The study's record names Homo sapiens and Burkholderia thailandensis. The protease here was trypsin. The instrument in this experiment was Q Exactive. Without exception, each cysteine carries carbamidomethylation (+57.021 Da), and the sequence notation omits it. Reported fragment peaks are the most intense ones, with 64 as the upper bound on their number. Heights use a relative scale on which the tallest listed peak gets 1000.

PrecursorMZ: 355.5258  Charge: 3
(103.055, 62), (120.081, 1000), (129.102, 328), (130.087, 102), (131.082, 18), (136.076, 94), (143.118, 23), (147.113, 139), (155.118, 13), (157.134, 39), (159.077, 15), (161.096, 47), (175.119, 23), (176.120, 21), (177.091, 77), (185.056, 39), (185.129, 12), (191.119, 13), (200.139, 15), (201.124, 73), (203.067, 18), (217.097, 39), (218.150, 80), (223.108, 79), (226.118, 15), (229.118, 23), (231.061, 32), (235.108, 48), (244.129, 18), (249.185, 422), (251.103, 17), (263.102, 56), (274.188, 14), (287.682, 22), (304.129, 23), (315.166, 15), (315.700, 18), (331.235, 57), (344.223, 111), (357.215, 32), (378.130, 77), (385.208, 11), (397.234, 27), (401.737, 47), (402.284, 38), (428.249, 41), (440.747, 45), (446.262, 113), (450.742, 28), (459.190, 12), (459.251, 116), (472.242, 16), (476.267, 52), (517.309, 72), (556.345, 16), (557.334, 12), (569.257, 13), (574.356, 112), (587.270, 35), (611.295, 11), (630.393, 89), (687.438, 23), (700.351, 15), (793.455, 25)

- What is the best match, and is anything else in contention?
  FDDIKDIAK, probability 0.99

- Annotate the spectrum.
  imm F 120.081, y1-H2O 129.102, y1-NH3 130.087, y1 147.113, int(IA-CO) 157.134, int(IA) 185.129, y2-H2O 200.139, y2-NH3 201.124, int(DD-CO) 203.067, y2 218.150, int(DI) 229.118, int(DD) 231.061, a2 235.108, int(KD) 244.129, b2 263.102, y5++ 287.682, y3 331.235, y6++ 344.223, int(DIK) 357.215, b3 378.130, y7++ 401.737, y4-H2O 428.249, y4 446.262, y8-NH3++ 450.742, y8++ 459.251, int(DDIK) 472.242, y5-H2O 556.345, y5-NH3 557.334, y5 574.356, y6 687.438

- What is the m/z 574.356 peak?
  The ion y5 gives the peak at m/z 574.356; it corresponds to the last 5 residues (KDIAK), charge 1+.

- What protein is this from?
  Ankyrin repeats family protein (C7S16_1009, A0AAW9D1P8, Burkholderia thailandensis), residues 48 to 56.